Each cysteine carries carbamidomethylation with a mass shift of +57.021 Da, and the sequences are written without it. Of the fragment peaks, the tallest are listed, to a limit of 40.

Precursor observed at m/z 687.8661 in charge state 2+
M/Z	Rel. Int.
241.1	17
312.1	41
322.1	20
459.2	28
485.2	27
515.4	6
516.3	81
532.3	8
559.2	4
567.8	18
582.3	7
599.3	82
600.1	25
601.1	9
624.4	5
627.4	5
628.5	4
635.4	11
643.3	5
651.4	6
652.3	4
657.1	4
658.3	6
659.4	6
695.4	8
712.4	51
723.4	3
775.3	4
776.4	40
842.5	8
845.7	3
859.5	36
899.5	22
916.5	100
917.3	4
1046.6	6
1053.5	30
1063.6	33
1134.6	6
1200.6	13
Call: [+27.9949]-VIAFGFLNYFR
Probability: 90%
Mods: formylation on the N-terminus | Chemical formula: C69H95N15O15 | Error: +3.2 ppm | Backbone bonds with an ion: 10 of 10 | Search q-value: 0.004 | Observed mass: 1373.718 Da
Ions assigned: y7 at 916.5 | y4 at 599.3 | b5 at 516.3 | y5 at 712.4 | b3 at 312.1 | b7 at 776.4 | y6 at 859.5 | y8 at 1063.6 | b9 at 1053.5 | b4 at 459.2 | y3 at 485.2 | y4 M+1 at 600.1 | y7-NH3 at 899.5 | y2 at 322.1 | y9++ at 567.8 | b2 at 241.1 | b10 at 1200.6 | a6 at 635.4 | y6-NH3 at 842.5 | y8++ at 532.3 | y5-NH3 at 695.4 | y4-NH3 at 582.3 | y8-NH3 at 1046.6 | y9 at 1134.6 | y10++ at 624.4 | y7 M+1 at 917.3

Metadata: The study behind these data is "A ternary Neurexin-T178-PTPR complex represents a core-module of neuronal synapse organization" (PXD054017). The study's record names Mus musculus and Rattus norvegicus. Sample details: material: brain membrane fraction; treatment: affinity purification with anti-CAC1E; method: Orbitrap Elite, CID top10. The sample was digested using trypsin. Fragmentation type: CID. Fragment masses are of low resolution, good to about 0.5 m/z.